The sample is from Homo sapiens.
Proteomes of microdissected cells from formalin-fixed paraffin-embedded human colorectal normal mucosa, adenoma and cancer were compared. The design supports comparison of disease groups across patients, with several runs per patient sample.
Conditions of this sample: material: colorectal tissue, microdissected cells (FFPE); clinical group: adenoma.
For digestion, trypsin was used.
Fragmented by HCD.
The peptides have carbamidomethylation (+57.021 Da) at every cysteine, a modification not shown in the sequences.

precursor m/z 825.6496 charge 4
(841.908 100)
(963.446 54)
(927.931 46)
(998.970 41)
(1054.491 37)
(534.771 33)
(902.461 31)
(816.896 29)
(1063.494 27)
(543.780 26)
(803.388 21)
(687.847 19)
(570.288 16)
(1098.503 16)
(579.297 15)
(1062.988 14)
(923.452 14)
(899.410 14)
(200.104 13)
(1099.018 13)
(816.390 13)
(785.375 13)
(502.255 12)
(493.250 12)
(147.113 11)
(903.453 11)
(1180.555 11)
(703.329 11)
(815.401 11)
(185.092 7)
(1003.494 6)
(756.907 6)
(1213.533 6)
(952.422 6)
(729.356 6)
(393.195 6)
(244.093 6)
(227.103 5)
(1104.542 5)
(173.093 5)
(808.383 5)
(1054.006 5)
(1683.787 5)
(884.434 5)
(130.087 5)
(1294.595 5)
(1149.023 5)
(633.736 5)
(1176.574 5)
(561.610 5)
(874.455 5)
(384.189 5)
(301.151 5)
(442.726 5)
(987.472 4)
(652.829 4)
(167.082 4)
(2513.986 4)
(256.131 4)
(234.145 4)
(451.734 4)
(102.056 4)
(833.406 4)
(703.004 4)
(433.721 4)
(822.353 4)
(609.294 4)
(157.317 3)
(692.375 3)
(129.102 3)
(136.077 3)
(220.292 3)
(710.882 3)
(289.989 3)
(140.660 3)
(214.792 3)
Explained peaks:
| m/z | ion |
|---|---|
| 102.056 | imm E |
| 129.102 | y1-H2O+ |
| 130.087 | y1-NH3+ |
| 136.077 | imm Y |
| 147.113 | y1+ |
| 167.082 | int(PS-H2O) |
| 173.093 | int(TA) |
| 185.092 | int(PS) |
| 200.104 | int(AQ) |
| 227.103 | int(PE) |
| 234.145 | y2+ |
| 244.093 | int(AGD) |
| 301.151 | int(TAQ) |
| 393.195 | b7-H2O++ |
| 442.726 | b8-H2O++ |
| 451.734 | b8++ |
| 493.250 | b9-H2O++ |
| 502.255 | b9++ |
| 543.780 | b10-H2O++ |
| 561.610 | y14+++ |
| 579.297 | b11-H2O++ |
| 687.847 | b13++ |
| 785.375 | b7-H2O+ |
| 803.388 | b7+ |
| 808.383 | y7-H2O+ |
| 833.406 | y14-NH3++ |
| 841.908 | y14++ |
| 874.455 | a8+ |
| 884.434 | b8-H2O+ |
| 899.410 | y15++ |
| 902.461 | b8+ |
| 923.452 | y8+ |
| 927.931 | y16++ |
| 963.446 | y17++ |
| 998.970 | y18++ |
| 1003.494 | b9+ |
| 1054.006 | y19-H2O++ |
| 1054.491 | y19-NH3++ |
| 1062.988 | y19++ |
| 1063.494 | y19++ isotope |
| 1098.503 | y20++ |
| 1104.542 | b10+ |
| 1149.023 | y21++ |
| 1180.555 | y10+ |
Peptide candidates:
- LRESETSVTTAQAAGDPEYLEQPSRSDFSK (highly likely)
Molecular formula: C139H219N39O54
Intensity explained: 73%
Source protein: Ubiquitin carboxyl-terminal hydrolase 25 (USP25, Q9UHP3)
Position in protein: 722-751
Protein's organism: Homo sapiens